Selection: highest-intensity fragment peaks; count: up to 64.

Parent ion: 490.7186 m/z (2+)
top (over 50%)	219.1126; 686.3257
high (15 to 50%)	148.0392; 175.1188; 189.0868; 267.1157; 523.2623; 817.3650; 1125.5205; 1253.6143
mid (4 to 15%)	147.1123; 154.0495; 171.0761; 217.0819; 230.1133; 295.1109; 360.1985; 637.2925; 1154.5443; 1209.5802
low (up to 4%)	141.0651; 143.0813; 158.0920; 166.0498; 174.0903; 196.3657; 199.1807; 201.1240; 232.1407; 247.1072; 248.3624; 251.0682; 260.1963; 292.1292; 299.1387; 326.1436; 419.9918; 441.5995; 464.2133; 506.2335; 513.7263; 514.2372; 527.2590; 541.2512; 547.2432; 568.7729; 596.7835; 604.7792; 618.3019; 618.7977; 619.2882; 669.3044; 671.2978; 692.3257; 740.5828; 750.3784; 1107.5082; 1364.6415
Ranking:
1. YMYYQGR, high, 99%
Modified residues: none
Calculated monoisotopic mass: 979.4222 Da
Backbone bonds with an ion: 6 of 6
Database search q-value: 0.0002
Protein: 26S proteasome non-ATPase regulatory subunit 3 (rpn-3, Q04908)
Location: 256-262
Neutral mass: 979.423 Da
Residues whose order the peaks leave open: none
Fragment annotation:
y1-NH3+: 158.0920
y1+: 175.1188
y2+: 232.1407
a2+: 267.1157
int YQ: 292.1292
b2+: 295.1109
y3+: 360.1985
y4-NH3+: 506.2335
y4+: 523.2623
y5-NH3+: 669.3044
y5+: 686.3257
y6+: 817.3650

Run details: The sample under study is from Caenorhabditis elegans. Proteins were cut into peptides with trypsin. The peptides were measured on Q Exactive. Fragment peaks have been charge-reduced to 1+ wherever their charge could be determined.